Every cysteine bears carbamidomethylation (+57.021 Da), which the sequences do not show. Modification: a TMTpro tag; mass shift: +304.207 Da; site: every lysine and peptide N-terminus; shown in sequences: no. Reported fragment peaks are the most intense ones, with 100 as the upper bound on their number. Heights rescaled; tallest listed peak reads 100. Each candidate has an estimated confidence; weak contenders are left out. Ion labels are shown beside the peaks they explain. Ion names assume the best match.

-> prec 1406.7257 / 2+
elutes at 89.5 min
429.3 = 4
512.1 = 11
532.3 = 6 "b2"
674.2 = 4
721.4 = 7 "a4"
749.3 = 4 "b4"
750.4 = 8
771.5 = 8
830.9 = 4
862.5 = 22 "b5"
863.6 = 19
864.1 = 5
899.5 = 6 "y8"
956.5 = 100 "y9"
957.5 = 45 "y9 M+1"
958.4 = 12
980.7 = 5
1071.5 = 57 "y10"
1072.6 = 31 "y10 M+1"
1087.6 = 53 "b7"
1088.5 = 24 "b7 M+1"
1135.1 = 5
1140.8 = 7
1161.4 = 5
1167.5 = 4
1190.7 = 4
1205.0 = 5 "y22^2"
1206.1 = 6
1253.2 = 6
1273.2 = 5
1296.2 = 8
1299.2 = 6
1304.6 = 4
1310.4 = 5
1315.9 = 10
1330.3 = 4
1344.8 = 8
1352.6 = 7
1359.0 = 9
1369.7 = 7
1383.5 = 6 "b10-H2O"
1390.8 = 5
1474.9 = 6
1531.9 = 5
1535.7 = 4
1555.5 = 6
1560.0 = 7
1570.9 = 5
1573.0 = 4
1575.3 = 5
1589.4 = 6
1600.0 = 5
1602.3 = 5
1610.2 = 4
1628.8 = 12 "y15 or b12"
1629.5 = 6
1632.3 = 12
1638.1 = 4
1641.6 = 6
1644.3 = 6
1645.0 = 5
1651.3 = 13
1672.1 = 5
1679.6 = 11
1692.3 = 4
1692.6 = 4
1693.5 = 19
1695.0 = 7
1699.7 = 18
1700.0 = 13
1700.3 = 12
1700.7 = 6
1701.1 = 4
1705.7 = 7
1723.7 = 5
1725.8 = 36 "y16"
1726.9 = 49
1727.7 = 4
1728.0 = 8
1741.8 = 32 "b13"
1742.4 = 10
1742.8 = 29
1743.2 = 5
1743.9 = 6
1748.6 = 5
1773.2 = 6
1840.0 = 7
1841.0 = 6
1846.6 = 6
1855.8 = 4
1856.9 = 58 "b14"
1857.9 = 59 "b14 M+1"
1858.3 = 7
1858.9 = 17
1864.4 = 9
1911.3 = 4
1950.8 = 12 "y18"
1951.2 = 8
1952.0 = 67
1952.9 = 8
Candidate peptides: {"VQGCLPQPGCNLLN[Deamidated]GTQEIGPVR": "strong"}
Formula: C113[13C]7H199N33[15N]2O38S2
Calculated mass: 2811.4332 Da
Intensity explained: 45%
Measured neutral mass: 2811.437 Da
Stretches of unproven order: G3-C4, P6-Q7, P8-L13, T16-R23

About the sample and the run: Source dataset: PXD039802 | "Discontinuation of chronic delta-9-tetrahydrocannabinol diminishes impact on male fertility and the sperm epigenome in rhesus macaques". In terms of species, the sample is from Macaca mulatta. Experimental condition: run type: fraction series; material: seminal fluid; mixed conditions: pre-THC, moderate THC, heavy THC and post-discontinuation samples plus pooled reference. The digestion used trypsin. Acquisition instrument: Orbitrap Fusion. Fragment masses are of low resolution, good to about 0.5 m/z.